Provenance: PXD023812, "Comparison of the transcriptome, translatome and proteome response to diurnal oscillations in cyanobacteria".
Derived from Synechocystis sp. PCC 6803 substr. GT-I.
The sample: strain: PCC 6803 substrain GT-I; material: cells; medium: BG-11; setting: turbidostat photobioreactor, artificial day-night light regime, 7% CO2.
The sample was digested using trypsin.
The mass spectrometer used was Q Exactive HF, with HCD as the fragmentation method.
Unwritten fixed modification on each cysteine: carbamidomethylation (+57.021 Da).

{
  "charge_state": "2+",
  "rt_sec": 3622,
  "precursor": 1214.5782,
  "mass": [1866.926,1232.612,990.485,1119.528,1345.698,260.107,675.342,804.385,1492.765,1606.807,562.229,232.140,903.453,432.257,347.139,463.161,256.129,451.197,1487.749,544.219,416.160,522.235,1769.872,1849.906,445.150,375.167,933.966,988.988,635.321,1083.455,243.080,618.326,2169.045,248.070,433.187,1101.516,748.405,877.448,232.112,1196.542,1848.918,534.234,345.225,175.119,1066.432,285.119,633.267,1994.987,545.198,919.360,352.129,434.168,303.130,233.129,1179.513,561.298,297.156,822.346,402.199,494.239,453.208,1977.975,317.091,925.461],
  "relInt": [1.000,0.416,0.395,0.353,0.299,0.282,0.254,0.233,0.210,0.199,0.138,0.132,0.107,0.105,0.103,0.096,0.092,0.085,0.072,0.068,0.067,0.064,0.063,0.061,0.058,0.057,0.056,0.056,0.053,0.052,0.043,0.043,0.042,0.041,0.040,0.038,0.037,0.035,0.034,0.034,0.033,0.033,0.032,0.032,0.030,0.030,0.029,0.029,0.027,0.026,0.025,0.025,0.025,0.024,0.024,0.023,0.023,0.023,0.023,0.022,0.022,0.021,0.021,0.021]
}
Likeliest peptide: VCSSQPYNFLLESVEGGESIGR
Estimated probability: 0.99
Elemental formula: C104H162N28O37S
Theoretical neutral mass: 2427.1376 Da
Mass error: +1.7 ppm
Explained intensity: 90%
Backbone bonds with an ion: 20 of 21
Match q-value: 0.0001
Organism: Synechocystis sp.
Measured neutral mass: 2427.142 Da
Peak labels: {"175.119": "y(1)", "232.112": "a(2)", "232.140": "y(2)", "248.070": "internal CS", "260.107": "b(2)", "285.119": "internal SSQ-18", "303.130": "internal SSQ", "345.225": "y(3)", "347.139": "b(3)", "375.167": "internal PYN", "416.160": "b(4)-18", "432.257": "y(4)", "434.168": "b(4)", "463.161": "internal CSSQ", "522.235": "internal PYNF", "534.234": "a(5)", "544.219": "b(5)-18", "545.198": "b(5)-17", "561.298": "y(5)", "562.229": "b(5)", "618.326": "y(6)", "635.321": "internal PYNFL", "675.342": "y(7)", "748.405": "internal PYNFLL", "804.385": "y(8)", "822.346": "b(7)", "903.453": "y(9)", "919.360": "b(8)-17", "925.461": "y(17)-17^2", "933.966": "y(17)^2", "988.988": "y(18)-18^2", "990.485": "y(10)", "1066.432": "b(9)-17", "1083.455": "b(9)", "1101.516": "y(11)-18", "1119.528": "y(11)", "1179.513": "b(10)-17", "1196.542": "b(10)", "1232.612": "y(12)", "1345.698": "y(13)", "1492.765": "y(14)", "1606.807": "y(15)", "1769.872": "y(16)", "1848.918": "y(17)-18", "1849.906": "y(17)-17", "1866.926": "y(17)", "1994.987": "y(18)", "2169.045": "y(20)"}